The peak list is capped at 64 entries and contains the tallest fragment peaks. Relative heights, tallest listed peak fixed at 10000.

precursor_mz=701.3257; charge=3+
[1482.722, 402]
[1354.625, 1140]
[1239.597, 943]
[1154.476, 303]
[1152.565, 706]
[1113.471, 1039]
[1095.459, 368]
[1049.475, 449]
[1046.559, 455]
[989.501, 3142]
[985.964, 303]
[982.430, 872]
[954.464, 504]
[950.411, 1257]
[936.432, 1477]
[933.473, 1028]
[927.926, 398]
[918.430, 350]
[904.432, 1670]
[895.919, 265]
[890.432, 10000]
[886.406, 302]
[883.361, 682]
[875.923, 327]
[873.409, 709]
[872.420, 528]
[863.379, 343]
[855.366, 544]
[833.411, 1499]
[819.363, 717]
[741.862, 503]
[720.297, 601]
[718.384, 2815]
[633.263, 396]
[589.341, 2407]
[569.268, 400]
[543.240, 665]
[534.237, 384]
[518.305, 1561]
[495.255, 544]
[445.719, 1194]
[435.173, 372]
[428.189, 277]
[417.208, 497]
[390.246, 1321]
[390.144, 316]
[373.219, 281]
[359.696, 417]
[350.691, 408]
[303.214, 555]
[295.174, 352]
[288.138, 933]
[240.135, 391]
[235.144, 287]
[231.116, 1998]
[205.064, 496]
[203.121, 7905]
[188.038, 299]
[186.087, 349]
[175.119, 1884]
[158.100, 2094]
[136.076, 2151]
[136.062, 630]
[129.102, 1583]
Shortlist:
1) MVGM[+15.9949]GQKDSYVGDEAQSKR - 99%
Calculated mass: 2100.9568 Da
Matched intensity: 80%
Backbone bonds with an ion: 17 of 18
Observed mass: 2100.955 Da
Order taken from the database: G5-Q6
Matched peaks: 136.076 [imm Y], 175.119 [y1], 186.087 [int(GQ)], 203.121 [a2], 205.064 [int(GM[+15.9949])], 231.116 [b2], 288.138 [b3], 295.174 [y5++], 303.214 [y2], 350.691 [y6-H2O++], 359.696 [y6++], 373.219 [y3-NH3], 390.144 [int(GM[+15.9949]GQ)], 390.246 [y3], 417.208 [y7++], 435.173 [b4], 445.719 [y8++], 495.255 [y9++], 518.305 [y4], 589.341 [y5], 718.384 [y6], 741.862 [y13++], 833.411 [y7], 863.379 [b8], 872.420 [y8-H2O], 873.409 [y8-NH3], 886.406 [b9-CH4SO], 890.432 [y8], 904.432 [y17-CH4SO++], 927.926 [y17-NH3++], 936.432 [y17++], 950.411 [b9], 985.964 [y18++], 989.501 [y9], 1049.475 [b10-CH4SO], 1095.459 [b10-H2O], 1113.471 [b10], 1152.565 [y10], 1239.597 [y11], 1354.625 [y12], 1482.722 [y13]

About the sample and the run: Derived from Homo sapiens. Recorded for this sample: clinical group: histologically normal; time: adult; material: natural killer cells; extract: basic reversed-phase peptide fractionation; method: basic reversed-phase fractionation, LTQ Orbitrap Elite; fraction: 16. The method of fragmentation was HCD.